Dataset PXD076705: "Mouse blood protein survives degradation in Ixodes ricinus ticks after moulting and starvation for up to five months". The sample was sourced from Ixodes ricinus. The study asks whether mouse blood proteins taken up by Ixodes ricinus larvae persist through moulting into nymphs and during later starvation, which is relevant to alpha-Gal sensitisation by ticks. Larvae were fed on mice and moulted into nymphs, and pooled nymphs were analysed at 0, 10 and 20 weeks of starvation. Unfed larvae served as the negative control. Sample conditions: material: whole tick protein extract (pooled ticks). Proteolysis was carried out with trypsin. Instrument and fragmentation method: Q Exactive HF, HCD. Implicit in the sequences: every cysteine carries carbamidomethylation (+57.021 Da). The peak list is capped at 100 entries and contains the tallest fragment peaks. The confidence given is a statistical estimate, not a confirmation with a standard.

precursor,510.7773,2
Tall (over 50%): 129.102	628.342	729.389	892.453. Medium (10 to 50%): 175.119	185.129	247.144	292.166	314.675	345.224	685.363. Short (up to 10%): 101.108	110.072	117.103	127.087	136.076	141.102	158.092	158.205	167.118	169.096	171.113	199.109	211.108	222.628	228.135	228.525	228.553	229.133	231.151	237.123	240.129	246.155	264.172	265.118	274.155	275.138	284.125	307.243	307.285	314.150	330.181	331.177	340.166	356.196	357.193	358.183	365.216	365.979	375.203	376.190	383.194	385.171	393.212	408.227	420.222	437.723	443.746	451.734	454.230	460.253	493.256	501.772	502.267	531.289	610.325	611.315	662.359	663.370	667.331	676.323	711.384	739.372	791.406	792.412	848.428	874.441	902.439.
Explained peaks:
y1 +R 175.12
y2 +A 246.16
y3 +V 345.22
y4 +D 460.25
y5 +A 531.29
y6 +P 628.34
y6^2 314.68
y7 +T 729.39
y8 +Y 892.45
b2 +KY 292.17
b3 +T 393.21
y1-NH3 158.09
y2-NH3 229.13
y6-H2O 610.33
y6-NH3 611.32
y7-H2O 711.38
y7-H2O^2 356.20
y8-H2O 874.44
y8-H2O^2 437.72
b2-H2O 274.16
b2-NH3 275.14
b3-H2O 375.20
b3-NH3 376.19
b4-NH3^2 237.12
a1 101.11
a2 264.17
a3 365.22
precursor-H2O^2 501.77
precursor-NH3^2 502.27
int PA-CO 141.10
int PA 169.10
int VA 171.11
int TP 199.11
int YT 265.12
int PAD 284.13
int PADV 383.19
int TPAD 385.17
int PADVA 454.23
immonium Y 136.08
Likeliest peptide: KYTPADVAR (confidence 99%)
Elemental formula: C45H73N13O14 | Precursor error: +0.1 ppm | Bond coverage: 8 of 8 | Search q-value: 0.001 | Measured neutral mass: 1019.540 Da | Order not shown by the fragments: none